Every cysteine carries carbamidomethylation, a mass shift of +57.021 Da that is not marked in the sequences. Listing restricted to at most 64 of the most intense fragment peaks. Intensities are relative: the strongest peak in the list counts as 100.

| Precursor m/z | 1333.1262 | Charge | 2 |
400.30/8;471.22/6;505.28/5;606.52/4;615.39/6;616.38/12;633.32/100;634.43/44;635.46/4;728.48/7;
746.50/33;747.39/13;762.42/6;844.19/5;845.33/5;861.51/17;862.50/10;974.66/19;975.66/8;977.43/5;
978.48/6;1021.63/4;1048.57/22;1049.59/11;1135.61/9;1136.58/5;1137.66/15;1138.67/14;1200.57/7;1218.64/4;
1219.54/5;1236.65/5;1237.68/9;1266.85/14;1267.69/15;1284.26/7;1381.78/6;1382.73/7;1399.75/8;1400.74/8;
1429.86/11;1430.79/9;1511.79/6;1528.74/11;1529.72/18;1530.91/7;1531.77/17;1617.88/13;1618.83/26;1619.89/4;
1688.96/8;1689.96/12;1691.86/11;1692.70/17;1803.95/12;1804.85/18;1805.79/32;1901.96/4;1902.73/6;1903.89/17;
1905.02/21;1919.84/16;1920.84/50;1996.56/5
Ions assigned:
* 633.32 = y5
* 746.50 = y6 +I
* 861.51 = y7 +D
* 974.66 = y8 +I
* 1137.66 = y9 +Y
* 1266.85 = y10 +E
* 1429.86 = y11 +Y
* 1617.88 = y13 +ST
* 1688.96 = y14 +A
* 1903.89 = y16 +TN
* 400.30 = b3 +VHY
* 471.22 = b4 +A
* 762.42 = b6 +YQ
* 977.43 = b8 +TN
* 1048.57 = b9 +A
* 1135.61 = b10 +S
* 1236.65 = b11 +T
* 1399.75 = b12 +Y
* 1528.74 = b13 +E
* 1691.86 = b14 +Y
* 1804.85 = b15 +I
* 1919.84 = b16 +D
* 615.39 = y5-18
* 728.48 = y6-18
* 1218.64 = b11-18
* 1219.54 = b11-17
* 1381.78 = b12-18
* 1382.73 = b12-17
* 1511.79 = b13-17
* 1901.96 = b16-18
* 616.38 = b5-18 or y5-17
* 747.39 = y6 iso1
* 862.50 = y7 iso1
* 975.66 = y8 iso1
* 1049.59 = b9 iso1
* 1136.58 = b10 iso1
* 1400.74 = b12 iso1
* 1430.79 = y11 iso1
* 1905.02 = y16 iso1
Candidate: VHYAYQTNASTYEYIDIPFQNK 0.99
Modified residues: none
Formula: C123H173N29O38
Theoretical neutral mass: 2664.2496 Da
Explained intensity: 60%
Bonds covered: 13 of 21
Order not fixed by the main ion series: V1-Y3, Y5-Q6, T7-N8, P18-K22

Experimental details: The study covers Mus musculus and Rattus norvegicus. The sample: method: Orbitrap Elite, nanoLC-MS/MS, CID top-10, positive; genotype: wild type; treatment: affinity purification with anti-His-tag antibody. For digestion, trypsin was used. MS/MS fragmentation: CID. Expect fragment mass errors of up to 0.5 m/z.